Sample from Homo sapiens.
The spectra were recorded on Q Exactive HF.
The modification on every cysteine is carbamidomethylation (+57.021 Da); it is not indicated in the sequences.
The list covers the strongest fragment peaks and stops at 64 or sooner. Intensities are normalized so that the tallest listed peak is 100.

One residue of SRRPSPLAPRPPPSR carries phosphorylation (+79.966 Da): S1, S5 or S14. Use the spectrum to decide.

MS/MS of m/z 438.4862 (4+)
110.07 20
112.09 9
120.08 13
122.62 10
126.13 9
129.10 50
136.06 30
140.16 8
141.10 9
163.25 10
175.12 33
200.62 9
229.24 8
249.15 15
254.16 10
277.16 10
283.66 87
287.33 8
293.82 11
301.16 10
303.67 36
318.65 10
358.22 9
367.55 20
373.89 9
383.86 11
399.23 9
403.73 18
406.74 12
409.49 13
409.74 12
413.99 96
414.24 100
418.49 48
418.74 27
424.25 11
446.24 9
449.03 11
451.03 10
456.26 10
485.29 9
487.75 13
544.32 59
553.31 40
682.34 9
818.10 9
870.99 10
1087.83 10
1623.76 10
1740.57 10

Localized to S5: SRRPS(+79.97)PLAPRPPPSR. ion(s): b3^2+ at 200.62 and b4^2+ at 249.15 | fits: S5 | does not fit: S1. On the basis of y7^2+ at 403.73, y10^2+ at 544.32 and y5 at 553.31, the site that fits is S5, not S14.

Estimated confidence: very high, 98%
Marked peaks: 112.09 is imm R-NH3, 175.12 is y1, 200.62 is b3^2+, 249.15 is b4^2+, 277.16 is y5^2+, 283.66 is b5-H3PO4^2+, 403.73 is y7^2+, 413.99 is parent-H3PO4^4+, 414.24 is parent-H3PO4^4+ M+1, 424.25 is b8-H3PO4^2+, 456.26 is y4, 544.32 is y10^2+, 553.31 is y5